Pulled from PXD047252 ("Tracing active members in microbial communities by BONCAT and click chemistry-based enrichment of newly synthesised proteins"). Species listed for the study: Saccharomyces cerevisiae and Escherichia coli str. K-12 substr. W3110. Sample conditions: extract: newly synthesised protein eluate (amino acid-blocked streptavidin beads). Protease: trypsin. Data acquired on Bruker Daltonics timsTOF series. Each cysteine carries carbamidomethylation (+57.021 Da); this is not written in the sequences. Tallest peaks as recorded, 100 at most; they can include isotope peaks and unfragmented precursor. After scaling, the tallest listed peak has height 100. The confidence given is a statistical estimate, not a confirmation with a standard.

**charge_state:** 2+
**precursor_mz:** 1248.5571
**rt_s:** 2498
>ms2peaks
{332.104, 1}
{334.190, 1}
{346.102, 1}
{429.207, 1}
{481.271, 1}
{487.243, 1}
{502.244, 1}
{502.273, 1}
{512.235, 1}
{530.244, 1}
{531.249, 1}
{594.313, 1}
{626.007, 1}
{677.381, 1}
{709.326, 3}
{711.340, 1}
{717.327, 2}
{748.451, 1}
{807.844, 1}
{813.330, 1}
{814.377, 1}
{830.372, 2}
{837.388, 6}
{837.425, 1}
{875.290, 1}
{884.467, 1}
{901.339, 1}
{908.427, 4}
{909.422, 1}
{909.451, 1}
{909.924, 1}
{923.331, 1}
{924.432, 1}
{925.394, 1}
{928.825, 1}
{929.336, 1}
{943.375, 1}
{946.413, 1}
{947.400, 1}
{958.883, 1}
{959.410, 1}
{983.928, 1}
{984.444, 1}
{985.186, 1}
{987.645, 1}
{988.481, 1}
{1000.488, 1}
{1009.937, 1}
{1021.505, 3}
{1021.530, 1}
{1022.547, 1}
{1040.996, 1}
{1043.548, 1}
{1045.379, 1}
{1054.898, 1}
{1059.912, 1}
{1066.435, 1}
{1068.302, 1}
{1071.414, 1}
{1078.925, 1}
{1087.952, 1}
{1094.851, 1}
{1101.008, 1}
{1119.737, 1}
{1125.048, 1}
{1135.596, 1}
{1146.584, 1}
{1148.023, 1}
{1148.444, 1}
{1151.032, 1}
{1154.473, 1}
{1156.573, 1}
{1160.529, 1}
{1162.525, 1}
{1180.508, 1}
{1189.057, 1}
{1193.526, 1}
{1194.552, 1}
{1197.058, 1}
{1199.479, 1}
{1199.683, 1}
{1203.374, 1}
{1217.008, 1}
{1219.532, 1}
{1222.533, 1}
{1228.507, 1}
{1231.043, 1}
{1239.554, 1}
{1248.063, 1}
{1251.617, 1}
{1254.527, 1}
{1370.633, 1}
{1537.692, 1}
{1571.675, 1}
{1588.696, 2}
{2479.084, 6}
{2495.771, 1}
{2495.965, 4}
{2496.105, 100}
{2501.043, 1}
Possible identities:
1. TADEIWNECNELLAQDNFSAR: very likely
Chemical formula: C105H158N30O39S; Neutral mass: 2495.100 Da; Cleavage: one end was not made by the enzyme
Fragment assignments: 512.235 is b5-H2O | 530.244 is b5 | 709.326 is y6 | 813.330 is b7-NH3 | 830.372 is b7 | 837.388 is y7 | 908.427 is y8 | 959.410 is b8 | 983.928 is y16++ | 1021.505 is y9 | 1162.525 is y19++ | 1239.554 is parent-H2O++ | 1537.692 is y13 | 1571.675 is b13-NH3 | 1588.696 is b13 | 2496.105 is parent